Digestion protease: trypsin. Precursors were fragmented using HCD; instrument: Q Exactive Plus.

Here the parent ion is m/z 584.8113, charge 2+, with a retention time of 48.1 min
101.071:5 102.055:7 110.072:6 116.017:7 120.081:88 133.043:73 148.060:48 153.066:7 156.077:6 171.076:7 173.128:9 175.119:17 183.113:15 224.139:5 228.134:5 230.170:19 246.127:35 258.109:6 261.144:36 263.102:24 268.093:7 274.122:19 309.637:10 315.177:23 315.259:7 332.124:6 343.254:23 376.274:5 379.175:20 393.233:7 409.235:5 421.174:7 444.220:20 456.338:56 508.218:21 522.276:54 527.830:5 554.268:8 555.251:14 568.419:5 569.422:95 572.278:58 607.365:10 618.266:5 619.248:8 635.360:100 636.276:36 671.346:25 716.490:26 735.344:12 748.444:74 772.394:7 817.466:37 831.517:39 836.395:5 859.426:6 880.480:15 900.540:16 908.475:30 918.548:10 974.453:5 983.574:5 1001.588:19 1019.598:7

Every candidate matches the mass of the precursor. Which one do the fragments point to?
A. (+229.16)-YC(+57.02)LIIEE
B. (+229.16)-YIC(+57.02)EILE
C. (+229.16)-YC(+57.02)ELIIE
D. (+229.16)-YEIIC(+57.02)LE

D fits best. Matching b and y ions: 2 for A, 4 for B, 4 for C and 8 for D.

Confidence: 98%
Annotated peaks: b(3) = 635.360 | b(4) = 748.444 | immonium C(cam) = 133.043 | b(2) = 522.276 | y(1) = 148.060 | y(2) = 261.144 | b(5) = 908.475 | intact tag = 230.170 | a(5) = 880.480 | a(3) = 607.365 | y(3) = 421.174 | immonium E = 102.055 | b(1) = 393.233